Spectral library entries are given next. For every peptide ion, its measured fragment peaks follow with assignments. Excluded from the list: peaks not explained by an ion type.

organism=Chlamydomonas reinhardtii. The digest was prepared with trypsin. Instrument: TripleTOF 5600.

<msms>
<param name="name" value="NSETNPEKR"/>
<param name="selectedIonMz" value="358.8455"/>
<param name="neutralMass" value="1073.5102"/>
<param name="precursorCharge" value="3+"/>
<moz>174.084 202.078 265.159 303.215 322.177 352.843 353.172 372.705 414.168 428.221 432.261 437.223 480.741 529.311 626.326 643.361 744.400</moz>
<I>28 139 83 416 55 472 555 472 28 277 139 416 611 999 55 139 55</I>
<label>"a2" "b2" "y4++" "y2" "y5++" "prec-H2O+++" "prec-NH3+++" "y6++" "b4-H2O" "y7-H2O++" "y3" "y7++" "y8++" "y4" "y5-NH3" "y5" "y6"</label>
</msms>
Estimated confidence: very high, 99%

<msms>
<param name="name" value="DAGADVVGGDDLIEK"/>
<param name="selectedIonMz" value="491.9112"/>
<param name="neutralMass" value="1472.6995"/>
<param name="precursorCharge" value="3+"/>
<moz>147.111 159.079 187.071 244.088 258.144 276.159 288.085 297.120 315.131 343.162 389.242 412.146 423.716 430.161 501.235 502.331 511.219 514.272 529.227 617.352 628.303 732.381 789.403 846.426 945.500</moz>
<I>98 131 98 264 65 131 65 65 199 131 163 163 131 329 65 98 98 98 493 131 65 131 264 999 163</I>
<label>"y1" "a2" "b2" "b3" "y2-H2O" "y2" "internal-GDD" "b4-H2O" "b4" "internal-GADV" "y3" "b5-H2O" "y8++" "b5" "a6" "y4" "b6-H2O" "y10-NH3++" "b6" "y5" "b7" "y6" "y7" "y8" "y9"</label>
</msms>
Estimated confidence: very high, 99%

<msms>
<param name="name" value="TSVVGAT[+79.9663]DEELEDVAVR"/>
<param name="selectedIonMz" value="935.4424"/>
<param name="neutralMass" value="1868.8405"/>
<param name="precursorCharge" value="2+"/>
<moz>158.090 270.147 288.154 345.226 387.221 444.297 559.317 688.367 801.449 930.500 1059.536 1060.534 1174.559 1257.581 1328.596 1328.653 1385.657 1483.655 1484.748</moz>
<I>333 333 333 333 333 999 333 666 333 666 333 333 333 333 333 333 999 333 333</I>
<label>"y1-NH3" "b3-H2O" "b3" "y3" "b4" "y4" "y5" "y6" "y7" "y8" "y9" "y9 iso1" "y10" "y11-H3PO4" "b13-H3PO4" "y12-H3PO4" "y13-H3PO4" "y13" "y14-H3PO4"</label>
</msms>
Estimated confidence: very high, 99%